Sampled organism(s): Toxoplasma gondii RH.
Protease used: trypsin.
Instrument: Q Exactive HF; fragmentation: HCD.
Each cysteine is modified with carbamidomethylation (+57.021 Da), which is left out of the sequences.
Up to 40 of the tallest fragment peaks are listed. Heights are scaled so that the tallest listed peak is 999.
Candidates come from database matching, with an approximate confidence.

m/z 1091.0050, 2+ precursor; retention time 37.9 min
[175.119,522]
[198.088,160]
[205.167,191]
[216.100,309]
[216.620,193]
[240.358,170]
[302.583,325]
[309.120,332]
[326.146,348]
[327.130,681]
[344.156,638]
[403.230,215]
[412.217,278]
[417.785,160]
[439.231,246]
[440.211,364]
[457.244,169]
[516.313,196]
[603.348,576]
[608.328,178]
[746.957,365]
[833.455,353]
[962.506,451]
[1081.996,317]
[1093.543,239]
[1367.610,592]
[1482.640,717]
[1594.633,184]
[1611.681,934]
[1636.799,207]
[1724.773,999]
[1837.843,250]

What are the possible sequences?
QSQILEDCNMEMVSLLDR (confidence 0.99)

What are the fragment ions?
175.119 -> y1 | 198.088 -> b2-H2O | 216.100 -> b2 | 326.146 -> b3-H2O | 327.130 -> b3-NH3 | 344.156 -> b3 | 403.230 -> y3 | 439.231 -> b4-H2O | 440.211 -> b4-NH3 | 457.244 -> b4 | 516.313 -> y4 | 603.348 -> y5 | 833.455 -> y7 | 962.506 -> y8 | 1081.996 -> prec-H2O++ | 1093.543 -> y9 | 1367.610 -> y11 | 1482.640 -> y12 | 1611.681 -> y13 | 1724.773 -> y14 | 1837.843 -> y15

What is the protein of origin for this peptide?
Rhoptry kinase family protein ROP39 (BN1205_072800, V4Z9F7), residues 160 to 177.

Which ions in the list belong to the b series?
b2, b3 and b4.